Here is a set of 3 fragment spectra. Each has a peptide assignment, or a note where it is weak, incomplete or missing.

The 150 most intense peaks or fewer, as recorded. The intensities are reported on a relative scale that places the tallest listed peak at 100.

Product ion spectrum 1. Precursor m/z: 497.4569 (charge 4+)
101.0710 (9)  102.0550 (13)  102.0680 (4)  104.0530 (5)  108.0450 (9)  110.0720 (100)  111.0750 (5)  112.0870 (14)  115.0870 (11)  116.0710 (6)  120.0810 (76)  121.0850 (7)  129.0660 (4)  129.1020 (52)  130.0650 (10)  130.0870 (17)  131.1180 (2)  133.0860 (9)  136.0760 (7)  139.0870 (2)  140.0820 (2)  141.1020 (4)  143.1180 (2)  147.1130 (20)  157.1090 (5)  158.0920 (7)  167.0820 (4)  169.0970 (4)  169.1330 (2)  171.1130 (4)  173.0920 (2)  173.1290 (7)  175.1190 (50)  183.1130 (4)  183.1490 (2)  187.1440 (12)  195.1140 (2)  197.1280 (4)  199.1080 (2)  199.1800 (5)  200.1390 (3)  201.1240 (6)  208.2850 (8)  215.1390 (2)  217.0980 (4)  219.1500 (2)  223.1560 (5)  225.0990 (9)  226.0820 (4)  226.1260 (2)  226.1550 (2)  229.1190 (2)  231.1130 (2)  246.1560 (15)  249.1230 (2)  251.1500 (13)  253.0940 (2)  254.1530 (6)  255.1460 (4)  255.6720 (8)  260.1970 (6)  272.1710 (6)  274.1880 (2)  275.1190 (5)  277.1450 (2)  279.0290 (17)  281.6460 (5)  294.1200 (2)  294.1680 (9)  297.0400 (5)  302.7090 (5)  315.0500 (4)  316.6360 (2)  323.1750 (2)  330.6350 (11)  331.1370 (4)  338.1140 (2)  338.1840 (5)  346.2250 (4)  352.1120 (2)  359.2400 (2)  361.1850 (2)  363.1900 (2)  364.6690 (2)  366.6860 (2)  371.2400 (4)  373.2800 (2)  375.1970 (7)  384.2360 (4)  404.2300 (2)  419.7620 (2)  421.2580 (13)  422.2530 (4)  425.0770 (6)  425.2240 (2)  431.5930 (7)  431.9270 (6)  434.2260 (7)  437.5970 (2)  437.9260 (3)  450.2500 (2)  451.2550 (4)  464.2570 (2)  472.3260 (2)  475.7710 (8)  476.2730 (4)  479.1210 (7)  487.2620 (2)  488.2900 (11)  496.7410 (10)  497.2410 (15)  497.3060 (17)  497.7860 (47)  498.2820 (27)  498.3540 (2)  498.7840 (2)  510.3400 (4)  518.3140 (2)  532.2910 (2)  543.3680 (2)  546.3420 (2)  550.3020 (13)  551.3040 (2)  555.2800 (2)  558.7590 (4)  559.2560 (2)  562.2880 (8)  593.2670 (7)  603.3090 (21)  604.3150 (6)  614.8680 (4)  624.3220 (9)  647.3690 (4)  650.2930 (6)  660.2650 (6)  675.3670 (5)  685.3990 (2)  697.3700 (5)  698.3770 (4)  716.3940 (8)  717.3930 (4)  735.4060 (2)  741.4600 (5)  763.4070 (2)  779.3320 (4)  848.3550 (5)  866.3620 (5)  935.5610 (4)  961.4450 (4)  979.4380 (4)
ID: HSSSS[Phospho]HLDDDQFEFVR isolated at M+1
Confidence: 30%
Next best: HSS[Phospho]SSHLDDDQFEFVR isolated at M+1 [30%]; HSSS[Phospho]SHLDDDQFEFVR isolated at M+1 [20%]
Identified fragments (top candidate):
101.0710	Imm-Q
102.0550	Imm-E
110.0720	Imm-H
111.0750	Imm-H 13C
112.0870	Imm-R-17
120.0810	Imm-F
121.0850	Imm-F 13C
157.1090	y(1)-18
158.0920	y(1)-17
175.1190	y(1)
225.0990	b(2)
274.1880	y(2)
294.1200	b(3)-18
352.1120	b(6)(2+)
404.2300	y(3)-17
421.2580	y(3)
532.2910	y(4)-18
550.3020	y(4)
551.3040	y(4) 13C
697.3700	y(5)
698.3770	y(5) 13C

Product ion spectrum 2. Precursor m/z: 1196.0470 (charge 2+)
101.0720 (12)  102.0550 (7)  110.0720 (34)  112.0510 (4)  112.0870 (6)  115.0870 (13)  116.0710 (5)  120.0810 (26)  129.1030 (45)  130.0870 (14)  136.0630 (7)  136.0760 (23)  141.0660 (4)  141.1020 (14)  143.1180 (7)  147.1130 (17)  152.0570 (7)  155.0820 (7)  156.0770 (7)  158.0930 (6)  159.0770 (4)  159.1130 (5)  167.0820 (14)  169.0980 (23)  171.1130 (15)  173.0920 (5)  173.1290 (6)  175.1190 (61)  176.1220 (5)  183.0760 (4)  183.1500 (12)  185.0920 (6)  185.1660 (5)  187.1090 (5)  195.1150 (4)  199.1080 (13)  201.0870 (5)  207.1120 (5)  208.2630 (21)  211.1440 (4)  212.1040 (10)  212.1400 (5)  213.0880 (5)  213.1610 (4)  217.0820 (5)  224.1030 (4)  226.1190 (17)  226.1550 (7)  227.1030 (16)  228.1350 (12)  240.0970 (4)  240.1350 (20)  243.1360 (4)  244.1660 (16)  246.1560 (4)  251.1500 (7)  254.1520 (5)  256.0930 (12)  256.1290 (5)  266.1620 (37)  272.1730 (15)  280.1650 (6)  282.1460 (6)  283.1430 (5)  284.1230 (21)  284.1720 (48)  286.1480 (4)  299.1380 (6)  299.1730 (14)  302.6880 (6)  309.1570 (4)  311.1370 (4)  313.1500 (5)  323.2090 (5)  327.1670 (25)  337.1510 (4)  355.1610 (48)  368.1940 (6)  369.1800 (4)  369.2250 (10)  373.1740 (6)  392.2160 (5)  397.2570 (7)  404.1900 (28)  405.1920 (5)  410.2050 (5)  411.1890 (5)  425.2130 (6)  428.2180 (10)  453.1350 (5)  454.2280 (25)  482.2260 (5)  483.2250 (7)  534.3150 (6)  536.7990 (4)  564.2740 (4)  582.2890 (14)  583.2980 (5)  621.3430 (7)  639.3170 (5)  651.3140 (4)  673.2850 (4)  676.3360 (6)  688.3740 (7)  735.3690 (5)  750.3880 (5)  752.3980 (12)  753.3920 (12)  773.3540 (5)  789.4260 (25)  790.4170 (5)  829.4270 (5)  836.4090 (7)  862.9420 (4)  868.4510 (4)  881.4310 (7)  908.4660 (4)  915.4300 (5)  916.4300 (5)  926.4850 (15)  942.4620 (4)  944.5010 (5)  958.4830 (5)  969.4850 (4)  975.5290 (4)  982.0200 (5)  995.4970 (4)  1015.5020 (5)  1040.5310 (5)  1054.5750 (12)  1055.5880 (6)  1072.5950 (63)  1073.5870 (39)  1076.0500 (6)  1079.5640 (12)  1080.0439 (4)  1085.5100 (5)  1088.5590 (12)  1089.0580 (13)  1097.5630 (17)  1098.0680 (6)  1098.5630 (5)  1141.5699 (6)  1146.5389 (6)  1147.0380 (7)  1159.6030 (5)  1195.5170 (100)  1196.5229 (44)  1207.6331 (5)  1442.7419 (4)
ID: VDS[Phospho]AVQGLEATS[Phospho]PPKESHIHK isolated at M+1
Confidence: 45%
Next best: VDSAVQGLEAT[Phospho]S[Phospho]PPKESHIHK isolated at M+1 [35%]; VDS[Phospho]AVQGLEAT[Phospho]SPPKESHIHK isolated at M+1 [20%]
Identified fragments (top candidate):
101.0720	Imm-Q
102.0550	Imm-E
110.0720	Imm-H
129.1030	y(1)-18
130.0870	y(1)-17
147.1130	y(1)
187.1090	a(2)
266.1620	y(2)-18
284.1230	b(3)-98
284.1720	y(2)
299.1730	int AVQ
323.2090	int PPK
355.1610	b(4)-98
397.2570	y(3)
453.1350	b(4)
454.2280	b(5)-98
534.3150	y(4)
582.2890	b(6)-98
583.2980	b(6)-98 13C
621.3430	y(5)
639.3170	b(7)-98
750.3880	y(6)
752.3980	b(8)-98
881.4310	b(9)-98
969.4850	y(17)(2+)
975.5290	y(8)
1054.5750	y(9)-18
1072.5950	y(9)
1442.7419	y(13)-98

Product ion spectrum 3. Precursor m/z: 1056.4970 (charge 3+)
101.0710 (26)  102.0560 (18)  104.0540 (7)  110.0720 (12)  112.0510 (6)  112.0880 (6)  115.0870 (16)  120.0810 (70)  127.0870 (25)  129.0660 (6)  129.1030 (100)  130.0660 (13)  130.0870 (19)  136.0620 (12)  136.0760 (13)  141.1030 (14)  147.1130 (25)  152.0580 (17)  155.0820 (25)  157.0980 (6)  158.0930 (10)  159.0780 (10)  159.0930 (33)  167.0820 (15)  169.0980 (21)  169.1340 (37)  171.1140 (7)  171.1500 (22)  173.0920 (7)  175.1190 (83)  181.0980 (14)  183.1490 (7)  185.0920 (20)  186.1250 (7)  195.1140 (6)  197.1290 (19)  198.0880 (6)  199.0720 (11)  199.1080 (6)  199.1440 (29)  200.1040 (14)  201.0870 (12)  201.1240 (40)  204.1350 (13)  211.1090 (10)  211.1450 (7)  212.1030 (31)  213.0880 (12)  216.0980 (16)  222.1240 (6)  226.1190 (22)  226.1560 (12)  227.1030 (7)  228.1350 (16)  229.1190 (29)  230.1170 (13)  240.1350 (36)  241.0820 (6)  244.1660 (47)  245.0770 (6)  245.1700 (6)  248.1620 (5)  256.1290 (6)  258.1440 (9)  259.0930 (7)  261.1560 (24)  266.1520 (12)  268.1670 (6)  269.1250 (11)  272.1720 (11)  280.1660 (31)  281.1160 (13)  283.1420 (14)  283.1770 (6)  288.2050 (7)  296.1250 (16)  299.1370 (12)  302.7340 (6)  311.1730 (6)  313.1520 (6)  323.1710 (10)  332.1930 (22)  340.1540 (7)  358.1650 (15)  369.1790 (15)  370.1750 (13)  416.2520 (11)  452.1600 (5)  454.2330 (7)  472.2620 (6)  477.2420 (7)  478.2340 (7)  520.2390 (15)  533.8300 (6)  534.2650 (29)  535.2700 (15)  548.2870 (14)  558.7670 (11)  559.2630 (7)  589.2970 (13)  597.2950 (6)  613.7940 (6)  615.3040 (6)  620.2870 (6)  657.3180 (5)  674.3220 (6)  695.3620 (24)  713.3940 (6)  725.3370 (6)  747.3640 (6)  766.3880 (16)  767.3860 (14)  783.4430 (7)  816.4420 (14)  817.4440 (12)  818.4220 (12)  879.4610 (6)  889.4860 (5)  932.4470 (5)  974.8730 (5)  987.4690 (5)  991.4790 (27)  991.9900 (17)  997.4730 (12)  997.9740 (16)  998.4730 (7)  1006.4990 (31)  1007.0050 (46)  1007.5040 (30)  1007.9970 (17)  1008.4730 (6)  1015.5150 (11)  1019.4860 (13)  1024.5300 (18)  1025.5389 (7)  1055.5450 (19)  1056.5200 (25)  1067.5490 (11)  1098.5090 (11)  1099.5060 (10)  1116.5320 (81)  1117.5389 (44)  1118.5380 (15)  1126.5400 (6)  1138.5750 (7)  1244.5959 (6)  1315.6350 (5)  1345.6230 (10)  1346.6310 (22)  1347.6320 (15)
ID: ESPVT[Phospho]PVKVNFQSDGWAQPSNANIETDR isolated at M+1
Confidence: 35%
Next best: ES[Phospho]PVTPVKVNFQSDGWAQPSNANIETDR isolated at M+1 [20%]
Identified fragments (top candidate):
101.0710	Imm-Q
102.0560	a(1)
112.0880	Imm-R-17
120.0810	Imm-F
158.0930	y(1)-17
159.0930	Imm-W
175.1190	y(1)
199.0720	b(2)-18
296.1250	b(3)-18
299.1370	int PSN
313.1520	int QPS
370.1750	int PSNA
520.2390	y(4)
558.7670	y(10)(2+)
613.7940	y(11)-18(2+)
615.3040	y(5)-18
747.3640	y(6)
932.4470	y(8)
1019.4860	y(9)
1098.5090	y(10)-18
1099.5060	y(10)-18 13C
1116.5320	y(10)
1117.5389	y(10) 13C
1118.5380	y(10) 13C2
1244.5959	y(11)
1315.6350	y(12)

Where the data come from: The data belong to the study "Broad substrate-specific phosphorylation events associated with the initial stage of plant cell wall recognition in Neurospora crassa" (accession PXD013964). The biological source of the sample is Neurospora crassa. The enzyme used for digestion was trypsin. Spectra from Q Exactive.